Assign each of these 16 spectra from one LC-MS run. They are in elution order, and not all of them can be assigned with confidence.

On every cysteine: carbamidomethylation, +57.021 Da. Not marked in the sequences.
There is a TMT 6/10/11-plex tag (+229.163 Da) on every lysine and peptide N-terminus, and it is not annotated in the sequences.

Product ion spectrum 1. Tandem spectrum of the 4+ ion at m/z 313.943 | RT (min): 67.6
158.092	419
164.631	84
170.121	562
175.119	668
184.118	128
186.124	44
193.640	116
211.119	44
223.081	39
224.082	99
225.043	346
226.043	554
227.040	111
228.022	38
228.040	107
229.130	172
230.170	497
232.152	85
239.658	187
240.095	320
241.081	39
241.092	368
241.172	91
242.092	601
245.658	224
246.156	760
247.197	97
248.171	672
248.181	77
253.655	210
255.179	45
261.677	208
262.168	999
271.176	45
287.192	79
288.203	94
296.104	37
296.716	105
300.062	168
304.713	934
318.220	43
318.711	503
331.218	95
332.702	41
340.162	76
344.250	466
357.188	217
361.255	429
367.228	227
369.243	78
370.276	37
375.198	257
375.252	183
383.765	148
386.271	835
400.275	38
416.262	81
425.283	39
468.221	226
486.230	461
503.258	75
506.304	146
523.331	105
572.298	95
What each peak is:
* 175.119 = y1
* 246.156 = y2
* 375.198 = y3
* 503.258 = y4
* 386.271 = b1
* 193.640 = b1^2
* 523.331 = b2
* 262.168 = b2^2
* 318.711 = b3^2
* 375.252 = b4^2
* 158.092 = y1-NH3
* 229.130 = y2-NH3
* 357.188 = y3-H2O
* 486.230 = y4-NH3
* 506.304 = b2-NH3
* 253.655 = b2-NH3^2
* 230.170 = tag ion
Leading candidate: RHLLQEAR at M+1, 0.99
Monoisotopic mass: 1250.7410 Da

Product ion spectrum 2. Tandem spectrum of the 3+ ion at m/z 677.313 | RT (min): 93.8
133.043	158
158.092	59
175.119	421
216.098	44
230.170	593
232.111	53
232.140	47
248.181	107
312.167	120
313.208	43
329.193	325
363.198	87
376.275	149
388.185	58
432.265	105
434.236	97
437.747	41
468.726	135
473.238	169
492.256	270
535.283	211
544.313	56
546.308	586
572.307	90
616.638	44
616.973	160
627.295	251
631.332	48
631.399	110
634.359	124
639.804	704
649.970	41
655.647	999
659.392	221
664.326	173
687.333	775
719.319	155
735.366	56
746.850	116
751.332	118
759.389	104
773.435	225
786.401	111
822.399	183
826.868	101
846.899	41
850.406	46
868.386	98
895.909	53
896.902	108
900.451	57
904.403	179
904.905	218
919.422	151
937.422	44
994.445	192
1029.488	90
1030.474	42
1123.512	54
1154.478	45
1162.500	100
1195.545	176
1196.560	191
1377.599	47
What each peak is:
* 175.119 = y1
* 232.140 = y2
* 329.193 = y3
* 492.256 = y4
* 468.726 = y7^2
* 639.804 = y10^2
* 746.850 = y12^2
* 826.868 = y13^2
* 751.332 = b4
* 850.406 = b5
* 158.092 = y1-NH3
* 312.167 = y3-NH3
* 631.332 = y5-NH3
* 759.389 = y6-NH3
* 919.422 = y7-NH3
* 1162.500 = y9-NH3
* 473.238 = b2-CH4SO
* 572.307 = b3-CH4SO
* 687.333 = b4-CH4SO
* 786.401 = b5-CH4SO
* 900.451 = b6-CH4SO
* 1029.488 = b7-CH4SO
* 655.647 = p-CH4SO^3
* 133.043 = Imm-C(cam)
* 230.170 = tag ion
Leading candidate: M[Oxidation]CVDVNECQRYPGR at M+1, 0.99
Monoisotopic mass: 2027.9178 Da

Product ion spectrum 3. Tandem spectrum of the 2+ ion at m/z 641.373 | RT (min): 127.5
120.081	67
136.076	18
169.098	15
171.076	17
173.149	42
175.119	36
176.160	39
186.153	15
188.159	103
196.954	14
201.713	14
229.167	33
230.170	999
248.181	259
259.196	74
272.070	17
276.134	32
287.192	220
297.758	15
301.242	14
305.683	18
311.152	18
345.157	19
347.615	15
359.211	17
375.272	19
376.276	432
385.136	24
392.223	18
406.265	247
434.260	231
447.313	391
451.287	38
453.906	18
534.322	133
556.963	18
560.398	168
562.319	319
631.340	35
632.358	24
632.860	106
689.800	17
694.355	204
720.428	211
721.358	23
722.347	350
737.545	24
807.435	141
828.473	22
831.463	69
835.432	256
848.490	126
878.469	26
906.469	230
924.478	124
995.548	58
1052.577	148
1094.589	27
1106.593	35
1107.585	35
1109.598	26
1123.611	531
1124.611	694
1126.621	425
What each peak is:
* 376.276 = y1
* 447.313 = y2
* 560.398 = y3
* 720.428 = y4
* 848.490 = y5
* 995.548 = y6
* 287.192 = b1
* 434.260 = b2
* 562.319 = b3
* 722.347 = b4
* 835.432 = b5
* 906.469 = b6
* 831.463 = y5-NH3
* 259.196 = a1
* 406.265 = a2
* 534.322 = a3
* 694.355 = a4
* 807.435 = a5
* 878.469 = a6
* 632.860 = p-NH3^2
* 276.134 = FQ internal
* 345.157 = CLA internal
* 120.081 = Imm-F
* 230.170 = tag ion
Leading candidate: GFQCLAK, 0.99
Monoisotopic mass: 1280.7317 Da

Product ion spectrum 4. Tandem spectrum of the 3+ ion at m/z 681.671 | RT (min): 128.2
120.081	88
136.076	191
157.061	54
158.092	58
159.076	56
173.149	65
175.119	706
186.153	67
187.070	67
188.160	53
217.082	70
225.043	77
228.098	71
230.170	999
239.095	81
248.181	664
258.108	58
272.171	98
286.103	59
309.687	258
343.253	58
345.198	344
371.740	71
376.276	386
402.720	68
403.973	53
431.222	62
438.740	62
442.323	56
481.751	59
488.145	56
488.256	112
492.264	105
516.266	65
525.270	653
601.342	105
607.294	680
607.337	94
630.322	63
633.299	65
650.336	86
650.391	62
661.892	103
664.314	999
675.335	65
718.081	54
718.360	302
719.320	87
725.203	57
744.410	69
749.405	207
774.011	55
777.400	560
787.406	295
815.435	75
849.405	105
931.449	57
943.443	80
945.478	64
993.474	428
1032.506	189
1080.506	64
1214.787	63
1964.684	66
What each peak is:
* 175.119 = y1
* 309.687 = y5^2
* 402.720 = y7^2
* 481.751 = y9^2
* 525.270 = y10^2
* 633.299 = y12^2
* 718.360 = y14^2
* 849.405 = y16^2
* 345.198 = b1
* 492.264 = b2
* 607.294 = b3
* 664.314 = b4
* 777.400 = b5
* 993.474 = b7
* 1080.506 = b8
* 158.092 = y1-NH3
* 488.256 = y4-NH3
* 601.342 = y5-NH3
* 787.406 = y7-NH3
* 945.478 = y9-NH3
* 1032.506 = y10-NH3
* 516.266 = y10-H2O^2
* 749.405 = a5
* 675.335 = p-H2O^3
* 159.076 = SA internal
* 187.070 = GE internal
* 217.082 = TD internal
* 258.108 = AGE internal
* 120.081 = Imm-F
* 230.170 = tag ion
Leading candidate: DFDGLTDSSAGELSSRR at M+1, 0.99
Monoisotopic mass: 2040.9915 Da

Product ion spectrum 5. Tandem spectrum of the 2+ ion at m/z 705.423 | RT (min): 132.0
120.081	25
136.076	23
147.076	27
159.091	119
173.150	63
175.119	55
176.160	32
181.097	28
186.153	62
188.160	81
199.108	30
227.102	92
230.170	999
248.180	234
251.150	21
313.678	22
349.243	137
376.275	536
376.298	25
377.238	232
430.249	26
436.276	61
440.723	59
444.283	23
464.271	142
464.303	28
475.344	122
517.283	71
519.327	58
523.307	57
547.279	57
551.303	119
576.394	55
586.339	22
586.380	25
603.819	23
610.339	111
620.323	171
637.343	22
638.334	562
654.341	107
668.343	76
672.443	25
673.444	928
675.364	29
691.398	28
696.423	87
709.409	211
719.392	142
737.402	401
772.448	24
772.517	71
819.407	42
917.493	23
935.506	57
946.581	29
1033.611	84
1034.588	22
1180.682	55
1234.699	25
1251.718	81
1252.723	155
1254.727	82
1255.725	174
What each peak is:
* 376.275 = y1
* 475.344 = y2
* 576.394 = y3
* 673.444 = y4
* 772.517 = y5
* 946.581 = y7
* 1033.611 = y8
* 377.238 = b1
* 464.271 = b2
* 551.303 = b3
* 638.334 = b4
* 737.402 = b5
* 935.506 = b7
* 1034.588 = b8
* 620.323 = b4-H2O
* 719.392 = b5-H2O
* 917.493 = b7-H2O
* 349.243 = a1
* 436.276 = a2
* 523.307 = a3
* 610.339 = a4
* 709.409 = a5
* 696.423 = p-H2O^2
* 181.097 = PT-H2O internal
* 199.108 = PT internal
* 120.081 = Imm-F
* 230.170 = tag ion
Leading candidate: FSSSVPTVK, 0.99
Monoisotopic mass: 1408.8332 Da

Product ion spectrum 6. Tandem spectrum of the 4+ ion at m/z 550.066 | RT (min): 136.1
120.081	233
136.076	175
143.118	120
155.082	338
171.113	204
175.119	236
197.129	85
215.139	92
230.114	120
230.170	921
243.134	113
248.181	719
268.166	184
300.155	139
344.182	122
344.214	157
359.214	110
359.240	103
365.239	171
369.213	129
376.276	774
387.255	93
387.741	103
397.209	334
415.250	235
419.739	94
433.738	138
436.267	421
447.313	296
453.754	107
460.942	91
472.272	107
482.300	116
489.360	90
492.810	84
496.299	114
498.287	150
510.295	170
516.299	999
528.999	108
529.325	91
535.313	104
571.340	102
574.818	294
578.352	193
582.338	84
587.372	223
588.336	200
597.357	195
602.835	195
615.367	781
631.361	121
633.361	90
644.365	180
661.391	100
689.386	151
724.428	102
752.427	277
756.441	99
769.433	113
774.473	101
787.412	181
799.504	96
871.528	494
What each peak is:
* 376.276 = y1
* 447.313 = y2
* 578.352 = y3
* 419.739 = y5^2
* 344.214 = b1
* 415.250 = b2
* 516.299 = b3
* 615.367 = b4
* 752.427 = b5
* 453.754 = b7^2
* 510.295 = b8^2
* 574.818 = b9^2
* 631.361 = b10^2
* 661.391 = y4-CH4SO
* 774.473 = y5-CH4SO
* 387.741 = y5-CH4SO^2
* 871.528 = y6-CH4SO
* 498.287 = b3-H2O
* 597.357 = b4-H2O
* 387.255 = a2
* 587.372 = a4
* 724.428 = a5
* 268.166 = PGL internal
* 300.155 = GLE internal
* 397.209 = PGLE internal
* 230.170 = tag ion
Leading candidate: NATVHPGLELPLM[Oxidation]MAK at M+1, 0.95
Monoisotopic mass: 2195.2212 Da

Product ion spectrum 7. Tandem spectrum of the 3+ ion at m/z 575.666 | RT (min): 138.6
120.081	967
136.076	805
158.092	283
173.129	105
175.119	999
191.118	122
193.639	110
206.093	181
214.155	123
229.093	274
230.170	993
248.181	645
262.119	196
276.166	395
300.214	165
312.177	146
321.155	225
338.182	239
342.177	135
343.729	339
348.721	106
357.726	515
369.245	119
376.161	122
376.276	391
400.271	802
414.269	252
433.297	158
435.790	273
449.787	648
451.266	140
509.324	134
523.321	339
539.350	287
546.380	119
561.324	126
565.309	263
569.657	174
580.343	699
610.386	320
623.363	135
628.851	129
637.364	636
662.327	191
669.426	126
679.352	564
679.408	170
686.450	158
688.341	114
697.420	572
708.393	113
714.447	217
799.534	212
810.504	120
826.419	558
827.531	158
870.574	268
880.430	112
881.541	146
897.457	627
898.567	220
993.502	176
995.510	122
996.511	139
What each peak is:
* 175.119 = y1
* 338.182 = y2
* 451.266 = y3
* 565.309 = y4
* 679.352 = y5
* 826.419 = y6
* 897.457 = y7
* 193.639 = b1^2
* 714.447 = b5
* 357.726 = b5^2
* 827.531 = b6
* 414.269 = b6^2
* 898.567 = b7
* 449.787 = b7^2
* 523.321 = b8^2
* 580.343 = b9^2
* 637.364 = b10^2
* 158.092 = y1-NH3
* 321.155 = y2-NH3
* 662.327 = y5-NH3
* 880.430 = y7-NH3
* 539.350 = b3-NH3
* 610.386 = b4-NH3
* 697.420 = b5-NH3
* 348.721 = b5-H2O^2
* 810.504 = b6-NH3
* 881.541 = b7-NH3
* 628.851 = b10-NH3^2
* 686.450 = a5
* 799.534 = a6
* 870.574 = a7
* 569.657 = p-NH3^3
* 229.093 = NN internal
* 262.119 = FN internal
* 342.177 = NNI internal
* 376.161 = FNN internal
* 120.081 = Imm-F
* 136.076 = Imm-Y
* 230.170 = tag ion
Leading candidate: RLGASLAFNNIYR at M+1, 0.99
Monoisotopic mass: 1722.9732 Da

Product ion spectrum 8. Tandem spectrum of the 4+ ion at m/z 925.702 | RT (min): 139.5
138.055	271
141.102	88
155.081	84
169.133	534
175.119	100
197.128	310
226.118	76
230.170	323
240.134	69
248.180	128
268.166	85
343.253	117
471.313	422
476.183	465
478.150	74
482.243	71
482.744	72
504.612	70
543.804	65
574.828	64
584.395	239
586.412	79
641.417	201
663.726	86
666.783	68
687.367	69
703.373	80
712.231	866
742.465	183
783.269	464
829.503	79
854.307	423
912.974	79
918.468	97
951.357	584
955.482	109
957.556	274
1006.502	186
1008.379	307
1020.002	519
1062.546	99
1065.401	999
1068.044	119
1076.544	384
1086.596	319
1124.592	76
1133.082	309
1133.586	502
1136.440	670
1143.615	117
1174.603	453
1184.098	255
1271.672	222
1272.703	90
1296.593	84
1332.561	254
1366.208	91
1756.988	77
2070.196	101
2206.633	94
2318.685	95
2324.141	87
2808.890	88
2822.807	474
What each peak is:
* 175.119 = y1
* 712.231 = y5
* 783.269 = y6
* 854.307 = y7
* 951.357 = y8
* 476.183 = y8^2
* 1008.379 = y9
* 1065.401 = y10
* 1136.440 = y11
* 1332.561 = y13
* 666.783 = y13^2
* 343.253 = b1
* 471.313 = b2
* 584.395 = b3
* 641.417 = b4
* 742.465 = b5
* 829.503 = b6
* 957.556 = b7
* 1086.596 = b8
* 1143.615 = b9
* 1271.672 = b10
* 955.482 = b17^2
* 1020.002 = b18^2
* 1076.544 = b19^2
* 1133.082 = b20^2
* 478.150 = y3-NH3
* 1174.603 = b21-H2O^2
* 155.081 = GP internal
* 169.133 = PV-CO internal
* 197.128 = PV internal
* 226.118 = GPA internal
* 240.134 = PAA internal
* 268.166 = PVA internal
* 230.170 = tag ion
* 1133.586 = b20^2 M+1
Leading candidate: LQLGTSQEGQGQTASHGELLTPVAGGPAAGCCCR at M+2, 0.99
Monoisotopic mass: 3696.7610 Da

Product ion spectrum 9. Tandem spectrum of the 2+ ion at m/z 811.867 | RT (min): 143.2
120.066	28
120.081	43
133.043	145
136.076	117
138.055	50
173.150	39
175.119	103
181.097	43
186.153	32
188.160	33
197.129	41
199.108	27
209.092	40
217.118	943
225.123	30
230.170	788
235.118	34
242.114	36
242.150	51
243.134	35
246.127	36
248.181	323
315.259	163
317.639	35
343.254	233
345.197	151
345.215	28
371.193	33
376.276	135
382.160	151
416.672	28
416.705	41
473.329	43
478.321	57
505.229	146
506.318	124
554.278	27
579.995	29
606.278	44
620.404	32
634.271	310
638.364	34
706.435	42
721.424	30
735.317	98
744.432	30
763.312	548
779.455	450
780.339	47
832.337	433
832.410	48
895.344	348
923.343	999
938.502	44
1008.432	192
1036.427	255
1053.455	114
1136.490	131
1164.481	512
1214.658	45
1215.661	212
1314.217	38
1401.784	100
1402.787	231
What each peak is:
* 120.066 = y1
* 217.118 = y2
* 345.197 = b1
* 505.229 = b2
* 634.271 = b3
* 763.312 = b4
* 923.343 = b5
* 1036.427 = b6
* 1164.481 = b7
* 199.108 = y2-H2O
* 606.278 = a3
* 735.317 = a4
* 895.344 = a5
* 1008.432 = a6
* 1136.490 = a7
* 225.123 = LE-H2O internal
* 242.150 = IQ internal
* 243.134 = LE internal
* 371.193 = QLE internal
* 133.043 = Imm-C(cam)
* 230.170 = tag ion
Leading candidate: DCEECIQLEPT, 0.99
Monoisotopic mass: 1621.7167 Da

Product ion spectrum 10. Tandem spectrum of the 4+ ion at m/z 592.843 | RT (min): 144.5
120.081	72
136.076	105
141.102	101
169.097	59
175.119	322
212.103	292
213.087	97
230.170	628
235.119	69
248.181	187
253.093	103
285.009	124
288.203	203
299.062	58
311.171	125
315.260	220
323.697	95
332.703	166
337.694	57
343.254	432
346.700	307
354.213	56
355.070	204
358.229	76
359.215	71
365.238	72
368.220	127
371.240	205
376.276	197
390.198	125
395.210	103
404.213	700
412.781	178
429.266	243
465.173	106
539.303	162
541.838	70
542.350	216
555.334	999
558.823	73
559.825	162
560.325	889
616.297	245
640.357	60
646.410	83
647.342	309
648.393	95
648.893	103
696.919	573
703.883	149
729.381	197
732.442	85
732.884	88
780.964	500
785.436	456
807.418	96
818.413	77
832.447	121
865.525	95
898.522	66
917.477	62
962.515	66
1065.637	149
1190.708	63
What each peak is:
* 175.119 = y1
* 371.240 = y3
* 541.838 = y9^2
* 648.393 = y11^2
* 696.919 = y12^2
* 732.442 = y13^2
* 780.964 = y14^2
* 343.254 = b1
* 555.334 = b3
* 346.700 = b4^2
* 807.418 = b5
* 404.213 = b5^2
* 354.213 = y3-NH3
* 865.525 = y7-NH3
* 1065.637 = y9-NH3
* 337.694 = b4-H2O^2
* 395.210 = b5-H2O^2
* 315.260 = a1
* 141.102 = PA-CO internal
* 169.097 = PA internal
* 212.103 = PN internal
* 213.087 = PD internal
* 253.093 = DH internal
* 311.171 = PNV internal
* 465.173 = PDHD internal
* 230.170 = tag ion
* 648.893 = y11^2 M+1
Leading candidate: IPDHDPAPNVTVLLREPVR at M+1, 0.99
Monoisotopic mass: 2366.3273 Da

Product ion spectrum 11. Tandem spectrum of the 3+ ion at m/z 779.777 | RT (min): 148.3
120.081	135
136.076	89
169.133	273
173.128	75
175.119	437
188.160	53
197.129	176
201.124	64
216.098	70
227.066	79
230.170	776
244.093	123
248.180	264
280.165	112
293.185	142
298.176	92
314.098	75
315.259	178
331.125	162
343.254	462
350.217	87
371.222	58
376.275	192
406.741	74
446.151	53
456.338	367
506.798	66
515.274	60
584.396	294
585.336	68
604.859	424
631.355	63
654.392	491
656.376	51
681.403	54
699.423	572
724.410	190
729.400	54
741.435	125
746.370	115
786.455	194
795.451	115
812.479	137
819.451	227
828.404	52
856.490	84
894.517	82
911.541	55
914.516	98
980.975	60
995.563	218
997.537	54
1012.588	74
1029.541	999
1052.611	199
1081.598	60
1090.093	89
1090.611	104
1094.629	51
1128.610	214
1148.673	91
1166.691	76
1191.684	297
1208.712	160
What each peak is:
* 175.119 = y1
* 741.435 = y6
* 371.222 = y6^2
* 812.479 = y7
* 406.741 = y7^2
* 911.541 = y8
* 1012.588 = y9
* 506.798 = y9^2
* 1208.712 = y11
* 604.859 = y11^2
* 654.392 = y12^2
* 819.451 = y15^2
* 997.537 = y18^2
* 343.254 = b1
* 456.338 = b2
* 584.396 = b3
* 699.423 = b4
* 786.455 = b5
* 914.516 = b6
* 1029.541 = b7
* 1128.610 = b8
* 1081.598 = b18^2
* 724.410 = y6-NH3
* 795.451 = y7-NH3
* 894.517 = y8-NH3
* 995.563 = y9-NH3
* 1094.629 = y10-NH3
* 1191.684 = y11-NH3
* 315.259 = a1
* 169.133 = VP-CO internal
* 173.128 = VT-CO internal
* 197.129 = VP internal
* 201.124 = VT internal
* 216.098 = SQ internal
* 244.093 = QD internal
* 280.165 = PVT-H2O internal
* 298.176 = PVT internal
* 331.125 = QDS internal
* 446.151 = DSQD internal
* 230.170 = tag ion
Leading candidate: LLQDSQDVPVTVAPLRAER at M+1, 0.99
Monoisotopic mass: 2335.3062 Da

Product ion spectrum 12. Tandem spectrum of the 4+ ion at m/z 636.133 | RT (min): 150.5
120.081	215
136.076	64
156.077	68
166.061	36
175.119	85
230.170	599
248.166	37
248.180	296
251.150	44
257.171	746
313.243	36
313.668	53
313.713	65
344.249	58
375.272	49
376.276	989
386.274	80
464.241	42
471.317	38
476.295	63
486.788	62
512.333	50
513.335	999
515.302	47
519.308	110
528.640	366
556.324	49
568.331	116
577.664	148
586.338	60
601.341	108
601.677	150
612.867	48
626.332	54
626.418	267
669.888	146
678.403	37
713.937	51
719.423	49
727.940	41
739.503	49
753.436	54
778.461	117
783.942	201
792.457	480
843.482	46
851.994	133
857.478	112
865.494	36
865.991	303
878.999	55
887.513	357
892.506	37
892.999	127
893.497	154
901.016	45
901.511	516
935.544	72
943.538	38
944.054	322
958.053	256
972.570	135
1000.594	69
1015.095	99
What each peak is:
* 376.276 = y1
* 513.335 = y2
* 257.171 = y2^2
* 626.418 = y3
* 313.713 = y3^2
* 739.503 = y4
* 386.274 = b1
* 972.570 = b7
* 486.788 = b7^2
* 678.403 = b10^2
* 727.940 = b11^2
* 792.457 = b12^2
* 528.640 = b12^3
* 865.991 = b13^2
* 577.664 = b13^3
* 901.511 = b14^2
* 601.341 = b14^3
* 958.053 = b15^2
* 556.324 = b8-NH3^2
* 612.867 = b9-NH3^2
* 669.888 = b10-NH3^2
* 719.423 = b11-NH3^2
* 783.942 = b12-NH3^2
* 857.478 = b13-NH3^2
* 892.506 = b14-H2O^2
* 892.999 = b14-NH3^2
* 251.150 = IH internal
* 120.081 = Imm-F
* 230.170 = tag ion
* 601.677 = b14^3 M+1
* 893.497 = b14-NH3^2 M+1
Leading candidate: RVTSIADRLNVEFALIHK at M+1, 0.99
Monoisotopic mass: 2539.5004 Da

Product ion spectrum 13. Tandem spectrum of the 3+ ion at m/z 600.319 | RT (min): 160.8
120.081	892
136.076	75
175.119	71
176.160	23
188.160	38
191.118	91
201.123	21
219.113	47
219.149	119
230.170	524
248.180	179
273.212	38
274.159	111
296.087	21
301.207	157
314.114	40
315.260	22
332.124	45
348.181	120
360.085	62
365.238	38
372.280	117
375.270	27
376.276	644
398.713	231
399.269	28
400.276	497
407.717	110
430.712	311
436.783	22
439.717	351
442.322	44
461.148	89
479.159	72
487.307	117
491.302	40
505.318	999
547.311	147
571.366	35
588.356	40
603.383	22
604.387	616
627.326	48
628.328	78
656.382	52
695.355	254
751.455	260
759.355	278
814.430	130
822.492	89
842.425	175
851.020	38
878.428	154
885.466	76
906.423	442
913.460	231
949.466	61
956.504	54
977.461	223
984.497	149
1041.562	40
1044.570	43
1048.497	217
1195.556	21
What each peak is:
* 376.276 = y1
* 505.318 = y2
* 604.387 = y3
* 751.455 = y4
* 822.492 = y5
* 301.207 = b1
* 400.276 = b2
* 547.311 = b3
* 759.355 = b5
* 906.423 = b6
* 977.461 = b7
* 1048.497 = b8
* 1195.556 = b9
* 487.307 = y2-H2O
* 695.355 = b5-CH4SO
* 842.425 = b6-CH4SO
* 913.460 = b7-CH4SO
* 984.497 = b8-CH4SO
* 273.212 = a1
* 372.280 = a2
* 878.428 = a6
* 949.466 = a7
* 191.118 = FA-CO internal
* 219.113 = FA internal
* 360.085 = M[Oxidation]D[Dehydrated]D internal
* 120.081 = Imm-F
* 230.170 = tag ion
Leading candidate: AVM[Oxidation]D[Dehydrated]DFAAFVEK, 0.45; or AVM[Oxidation]DD[Dehydrated]FAAFVEK, 0.45
The peaks do not settle the modification site.

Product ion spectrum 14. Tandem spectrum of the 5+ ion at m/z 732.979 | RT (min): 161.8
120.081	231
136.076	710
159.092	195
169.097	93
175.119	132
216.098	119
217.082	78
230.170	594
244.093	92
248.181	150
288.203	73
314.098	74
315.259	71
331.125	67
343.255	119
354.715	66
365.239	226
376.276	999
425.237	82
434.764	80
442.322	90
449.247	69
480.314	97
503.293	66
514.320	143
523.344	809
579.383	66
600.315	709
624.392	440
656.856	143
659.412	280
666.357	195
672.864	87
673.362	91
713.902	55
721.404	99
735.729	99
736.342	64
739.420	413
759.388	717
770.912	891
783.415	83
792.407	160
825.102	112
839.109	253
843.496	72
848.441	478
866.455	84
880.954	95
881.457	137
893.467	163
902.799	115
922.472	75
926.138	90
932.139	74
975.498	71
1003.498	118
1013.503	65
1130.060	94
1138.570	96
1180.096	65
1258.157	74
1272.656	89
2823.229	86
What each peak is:
* 376.276 = y1
* 523.344 = y2
* 624.392 = y3
* 739.420 = y4
* 343.255 = b1
* 514.320 = b3
* 434.764 = b6^2
* 600.315 = b9^2
* 656.856 = b10^2
* 770.912 = b12^2
* 880.954 = b14^2
* 1138.570 = b18^2
* 759.388 = b18^3
* 792.407 = b19^3
* 848.441 = b21^3
* 902.799 = b22^3
* 721.404 = y4-H2O
* 425.237 = y5-H2O^2
* 1130.060 = b18-NH3^2
* 315.259 = a1
* 169.097 = PA internal
* 216.098 = SQ internal
* 217.082 = SE internal
* 244.093 = QD internal
* 331.125 = SQD internal
* 120.081 = Imm-F
* 136.076 = Imm-Y
* 230.170 = tag ion
* 881.457 = b14^2 M+1
Leading candidate: LGNPTRSEDLLDYGPFRDVPAYSQDTFK at M+1, 0.80; or LGNPTRSEDLLDYGPFRDVPAYSQ[Deamidated]DTFK, 0.15
The 1 Da shift has two readings: isotope or deamidation.

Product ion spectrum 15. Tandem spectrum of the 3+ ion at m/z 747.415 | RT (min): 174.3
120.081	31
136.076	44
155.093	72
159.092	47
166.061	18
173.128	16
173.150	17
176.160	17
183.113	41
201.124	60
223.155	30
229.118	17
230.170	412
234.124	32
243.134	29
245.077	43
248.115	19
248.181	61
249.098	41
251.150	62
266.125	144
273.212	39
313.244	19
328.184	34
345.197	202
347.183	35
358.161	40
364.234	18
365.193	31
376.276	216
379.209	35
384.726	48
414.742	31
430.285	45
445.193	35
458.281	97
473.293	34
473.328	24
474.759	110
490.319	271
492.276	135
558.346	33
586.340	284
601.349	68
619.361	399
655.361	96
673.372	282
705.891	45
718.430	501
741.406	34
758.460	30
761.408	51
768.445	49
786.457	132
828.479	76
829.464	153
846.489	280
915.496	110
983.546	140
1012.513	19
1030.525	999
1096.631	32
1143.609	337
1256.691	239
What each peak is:
* 376.276 = y1
* 490.319 = y2
* 619.361 = y3
* 718.430 = y4
* 846.489 = y5
* 983.546 = y6
* 492.276 = y6^2
* 1096.631 = y7
* 345.197 = b1
* 458.281 = b2
* 586.340 = b3
* 673.372 = b4
* 786.457 = b5
* 915.496 = b6
* 1030.525 = b7
* 1143.609 = b8
* 1256.691 = b9
* 761.408 = b11^2
* 473.293 = y2-NH3
* 601.349 = y3-H2O
* 828.479 = y5-H2O
* 829.464 = y5-NH3
* 414.742 = y5-H2O^2
* 655.361 = b4-H2O
* 768.445 = b5-H2O
* 1012.513 = b7-H2O
* 430.285 = a2
* 558.346 = a3
* 758.460 = a5
* 741.406 = p-NH3^3
* 173.128 = SL-CO internal
* 183.113 = SL-H2O internal
* 201.124 = SL internal
* 223.155 = LH-CO internal
* 229.118 = DI internal
* 243.134 = LE internal
* 245.077 = ED internal
* 251.150 = LH internal
* 266.125 = HQ internal
* 358.161 = LED internal
* 364.234 = ILH internal
* 365.193 = HQV internal
* 379.209 = LHQ internal
* 445.193 = SLED internal
* 230.170 = tag ion
Leading candidate: DLQSLEDILHQVENK at M+1, 0.99
Monoisotopic mass: 2238.2262 Da

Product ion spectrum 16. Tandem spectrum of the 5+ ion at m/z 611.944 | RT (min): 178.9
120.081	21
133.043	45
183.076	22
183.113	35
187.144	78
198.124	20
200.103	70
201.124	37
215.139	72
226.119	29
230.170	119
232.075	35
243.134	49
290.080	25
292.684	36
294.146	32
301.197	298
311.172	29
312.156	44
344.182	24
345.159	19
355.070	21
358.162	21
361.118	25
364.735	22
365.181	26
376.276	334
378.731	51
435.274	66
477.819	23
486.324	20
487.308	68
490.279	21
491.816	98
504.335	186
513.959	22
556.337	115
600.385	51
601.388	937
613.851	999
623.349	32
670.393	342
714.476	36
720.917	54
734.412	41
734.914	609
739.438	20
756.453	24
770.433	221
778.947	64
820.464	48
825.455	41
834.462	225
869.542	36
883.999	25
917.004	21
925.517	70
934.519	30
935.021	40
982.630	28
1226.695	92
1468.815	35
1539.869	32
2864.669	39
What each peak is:
* 376.276 = y1
* 504.335 = y2
* 601.388 = y3
* 301.197 = y3^2
* 714.476 = y4
* 756.453 = b4
* 378.731 = b4^2
* 869.542 = b5
* 435.274 = b5^2
* 982.630 = b6
* 491.816 = b6^2
* 556.337 = b7^2
* 1226.695 = b8
* 613.851 = b8^2
* 670.393 = b9^2
* 1468.815 = b10
* 734.914 = b10^2
* 1539.869 = b11
* 770.433 = b11^2
* 834.462 = b12^2
* 883.999 = b13^2
* 934.519 = b14^2
* 486.324 = y2-H2O
* 487.308 = y2-NH3
* 292.684 = y3-NH3^2
* 739.438 = b4-NH3
* 825.455 = b12-H2O^2
* 925.517 = b14-H2O^2
* 183.113 = VT-H2O internal
* 187.144 = TL-CO internal
* 198.124 = PQ-CO internal
* 200.103 = AQ internal
* 201.124 = VT internal
* 215.139 = TL internal
* 226.119 = PQ internal
* 232.075 = CA internal
* 243.134 = EI internal
* 290.080 = EC internal
* 344.182 = TLE internal
* 345.159 = CAI internal
* 358.162 = IED internal
* 361.118 = ECA internal
* 133.043 = Imm-C(cam)
* 230.170 = tag ion
* 935.021 = b14^2 M+1
Leading candidate: RIQEIIEDLEAQVTLECAIPQK at M+1, 0.99
Monoisotopic mass: 3053.6837 Da

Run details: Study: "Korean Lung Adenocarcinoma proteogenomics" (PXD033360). Species: Homo sapiens. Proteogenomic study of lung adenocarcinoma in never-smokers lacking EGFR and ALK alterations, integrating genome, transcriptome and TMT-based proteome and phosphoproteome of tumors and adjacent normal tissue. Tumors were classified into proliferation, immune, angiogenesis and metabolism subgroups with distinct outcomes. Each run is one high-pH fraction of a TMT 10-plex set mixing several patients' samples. Cleavage enzyme: trypsin. Spectra were recorded on Q Exactive using HCD fragmentation.